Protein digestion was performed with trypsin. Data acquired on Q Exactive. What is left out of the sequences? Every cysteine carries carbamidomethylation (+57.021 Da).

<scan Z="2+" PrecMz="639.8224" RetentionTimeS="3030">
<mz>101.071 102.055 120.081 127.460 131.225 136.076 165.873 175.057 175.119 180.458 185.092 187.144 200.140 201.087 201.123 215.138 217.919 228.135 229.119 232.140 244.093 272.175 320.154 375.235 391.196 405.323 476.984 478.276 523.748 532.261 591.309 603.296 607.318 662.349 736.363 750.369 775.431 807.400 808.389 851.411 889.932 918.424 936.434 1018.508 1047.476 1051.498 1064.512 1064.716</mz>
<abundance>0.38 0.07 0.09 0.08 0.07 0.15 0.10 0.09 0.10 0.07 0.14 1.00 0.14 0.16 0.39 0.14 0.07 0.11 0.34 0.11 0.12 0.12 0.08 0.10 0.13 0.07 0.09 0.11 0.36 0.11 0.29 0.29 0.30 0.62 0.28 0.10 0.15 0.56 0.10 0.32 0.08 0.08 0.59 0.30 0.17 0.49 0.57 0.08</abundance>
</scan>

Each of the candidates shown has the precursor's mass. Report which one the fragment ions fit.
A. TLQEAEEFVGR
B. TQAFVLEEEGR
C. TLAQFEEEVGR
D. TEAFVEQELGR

A; TLQEAEEFVGR.

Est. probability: 0.99
Ion assignments:
| m/z | ion |
|---|---|
| 175.12 | y1 +R |
| 232.14 | y2 +G |
| 478.28 | y4 +FV |
| 607.32 | y5 +E |
| 736.36 | y6 +E |
| 807.40 | y7 +A |
| 936.43 | y8 +E |
| 1064.51 | y9 +Q |
| 215.14 | b2 +TL |
| 918.42 | y8-H2O |
| 1047.48 | y9-NH3 |
| 523.75 | y9-H2O²⁺ |
| 187.14 | a2 |
| 201.09 | int EA |
| 101.07 | immonium Q |
| 102.06 | immonium E |
| 120.08 | immonium F |
Likely interfering peptide: EMDQLASEVTR (2+), giving y3 375.24, y5 591.31, y6 662.35, y7 775.43